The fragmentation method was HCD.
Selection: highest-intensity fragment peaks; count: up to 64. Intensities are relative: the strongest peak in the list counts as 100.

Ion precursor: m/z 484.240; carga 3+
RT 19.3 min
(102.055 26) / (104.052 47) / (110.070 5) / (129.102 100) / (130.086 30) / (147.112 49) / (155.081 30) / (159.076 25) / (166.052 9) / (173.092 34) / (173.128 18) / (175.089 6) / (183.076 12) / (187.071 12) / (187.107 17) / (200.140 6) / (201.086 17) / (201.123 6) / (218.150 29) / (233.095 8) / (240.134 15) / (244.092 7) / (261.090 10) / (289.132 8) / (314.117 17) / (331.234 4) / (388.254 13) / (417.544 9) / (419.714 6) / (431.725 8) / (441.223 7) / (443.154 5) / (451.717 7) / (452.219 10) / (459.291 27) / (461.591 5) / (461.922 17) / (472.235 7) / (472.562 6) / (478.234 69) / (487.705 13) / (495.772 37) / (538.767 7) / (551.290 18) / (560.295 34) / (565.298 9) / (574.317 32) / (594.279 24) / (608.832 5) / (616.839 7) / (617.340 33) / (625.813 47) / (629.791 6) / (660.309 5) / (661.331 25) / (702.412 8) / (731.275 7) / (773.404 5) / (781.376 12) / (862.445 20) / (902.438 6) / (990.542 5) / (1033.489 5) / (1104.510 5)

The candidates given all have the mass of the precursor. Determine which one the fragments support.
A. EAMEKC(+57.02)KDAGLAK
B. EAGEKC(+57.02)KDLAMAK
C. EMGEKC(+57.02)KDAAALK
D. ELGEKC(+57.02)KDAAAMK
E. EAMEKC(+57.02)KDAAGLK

A, EAMEKC(+57.02)KDAGLAK. b and y ions that find a matching peak: 15 for A, 5 for B, 4 for C, 2 for D and 13 for E.

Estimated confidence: 99%
Explained peaks: 102.06 = a1, 104.05 = imm. M, 129.10 = y1-H2O, 130.09 = y1-NH3, 147.11 = y1, 159.08 = int. DA-CO, 173.09 = a2, 183.08 = b2-H2O, 187.07 = int. DA, 200.14 = y2-H2O, 201.09 = b2, 201.12 = y2-NH3, 218.15 = y2, 233.10 = int. ME-CO, 244.09 = int. DAG, 261.09 = int. ME, 289.13 = int. KC(+57.02), 314.12 = b3-H2O, 331.23 = y3, 388.25 = y4, 417.54 = y11^3, 431.73 = y8^2, 441.22 = y12^3, 443.15 = b4-H2O, 459.29 = y5, 478.23 = prec-H2O^3, 487.71 = b8-H2O^2, 495.77 = y9^2, 551.29 = y10-H2O^2, 560.30 = y10^2, 574.32 = y6, 625.81 = y11^2, 661.33 = y12^2, 702.41 = y7, 862.45 = y8, 990.54 = y9